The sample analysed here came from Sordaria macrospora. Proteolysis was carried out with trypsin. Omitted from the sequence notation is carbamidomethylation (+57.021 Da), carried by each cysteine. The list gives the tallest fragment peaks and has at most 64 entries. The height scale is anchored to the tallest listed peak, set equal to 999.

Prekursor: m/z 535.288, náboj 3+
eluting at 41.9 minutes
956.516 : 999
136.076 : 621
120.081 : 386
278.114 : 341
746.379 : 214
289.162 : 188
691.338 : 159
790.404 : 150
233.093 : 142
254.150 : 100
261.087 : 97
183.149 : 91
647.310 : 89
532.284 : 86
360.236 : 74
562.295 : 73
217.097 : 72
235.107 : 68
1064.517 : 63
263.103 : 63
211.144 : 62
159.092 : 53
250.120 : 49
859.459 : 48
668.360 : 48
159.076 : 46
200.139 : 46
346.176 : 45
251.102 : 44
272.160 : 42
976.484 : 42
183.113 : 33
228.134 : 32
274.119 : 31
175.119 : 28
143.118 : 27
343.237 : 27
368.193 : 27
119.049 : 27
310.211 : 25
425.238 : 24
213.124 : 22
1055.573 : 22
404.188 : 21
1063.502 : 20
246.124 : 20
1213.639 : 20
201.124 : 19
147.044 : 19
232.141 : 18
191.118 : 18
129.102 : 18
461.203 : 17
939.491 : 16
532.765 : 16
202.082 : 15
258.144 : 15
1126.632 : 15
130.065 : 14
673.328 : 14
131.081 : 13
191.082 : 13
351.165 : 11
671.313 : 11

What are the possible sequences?
YNISAVPIVDKDNR
Chance of being right: 0.99
Other possibilities: n/a

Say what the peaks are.
131.081,internal-SA-CO
136.076,Imm-Y
159.076,internal-SA
175.119,y1
183.113,internal-IS-H2O
183.149,internal-PI-CO
200.139,internal-NI-CO
201.124,internal-IS
211.144,internal-PI
228.134,internal-NI
250.120,a2
254.150,internal-ISA-H2O
258.144,internal-SAV
261.087,b2-NH3
272.160,internal-ISA
278.114,b2
289.162,y2
310.211,internal-VPI
404.188,y3
425.238,internal-PIVD
461.203,b4-NH3
532.284,y4
647.310,y5
668.360,internal-PIVDKD
746.379,y6
859.459,y7
939.491,y8-NH3
956.516,y8
1126.632,y10
Looks chimeric with: FDYNSWVESDKGR, 3+, precursor 534.91. Ions: y2 232.141, b2 263.103, y3 360.236, y5 562.295, y6 691.338, y7 790.404, y8 976.484